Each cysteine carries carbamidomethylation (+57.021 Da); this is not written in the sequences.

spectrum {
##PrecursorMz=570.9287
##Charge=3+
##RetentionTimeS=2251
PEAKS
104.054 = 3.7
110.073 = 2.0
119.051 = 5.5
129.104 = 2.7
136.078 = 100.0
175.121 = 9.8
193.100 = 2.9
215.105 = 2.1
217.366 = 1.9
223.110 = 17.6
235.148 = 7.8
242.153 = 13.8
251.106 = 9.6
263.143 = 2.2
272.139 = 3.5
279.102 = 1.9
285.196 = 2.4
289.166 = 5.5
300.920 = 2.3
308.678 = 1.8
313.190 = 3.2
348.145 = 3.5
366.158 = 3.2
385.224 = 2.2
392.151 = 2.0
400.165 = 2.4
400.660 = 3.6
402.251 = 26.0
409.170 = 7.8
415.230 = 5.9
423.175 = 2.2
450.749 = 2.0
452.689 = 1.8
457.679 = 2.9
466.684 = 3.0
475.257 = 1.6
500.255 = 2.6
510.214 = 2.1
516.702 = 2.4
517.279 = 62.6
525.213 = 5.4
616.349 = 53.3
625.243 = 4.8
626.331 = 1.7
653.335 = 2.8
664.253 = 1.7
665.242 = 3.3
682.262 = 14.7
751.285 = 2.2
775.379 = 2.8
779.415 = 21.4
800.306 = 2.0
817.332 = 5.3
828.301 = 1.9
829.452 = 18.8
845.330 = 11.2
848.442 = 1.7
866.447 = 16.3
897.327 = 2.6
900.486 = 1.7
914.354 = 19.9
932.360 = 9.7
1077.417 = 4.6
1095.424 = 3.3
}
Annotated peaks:
imm(H)	110.073
imm(Y)	136.078
y1	175.121
int(VD)	215.105
int(YS-CO)	223.110
int(YV-CO)	235.148
int(YS)	251.106
int(YV)	263.143
y2-NH3	272.139
y2	289.166
y5++	308.678
b3-H2O	348.145
b3	366.158
y3-NH3	385.224
y3	402.251
b4	423.175
b9-H2O++	457.679
b9++	466.684
y4-NH3	500.255
b5	510.214
y4	517.279
y5	616.349
b6	625.243
b7-H2O	664.253
b7-NH3	665.242
b7	682.262
y6	779.415
a8	817.332
b8-NH3	828.301
b8	845.330
y7-H2O	848.442
y7	866.447
b9-H2O	914.354
b9	932.360
b10-H2O	1077.417
b10	1095.424
Candidate: NNHGSDGYSYVDLNR
Probability correct: 0.99
Chemical formula: C71H103N23O27
Monoisotopic mass: 1709.7394 Da
Bond coverage: 12 of 14
Protein's organism: Carnobacterium maltaromaticum
Measured neutral mass: 1709.764 Da
Order not fixed by the main ion series: N1-H3

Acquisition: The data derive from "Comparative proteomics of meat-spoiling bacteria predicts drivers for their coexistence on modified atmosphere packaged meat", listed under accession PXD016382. The sample: material: bacterial cells; medium: meat simulation medium; time: exponential growth phase. The sample was digested using trypsin. MS2 spectra: HCD, acquired on Q Exactive HF-X.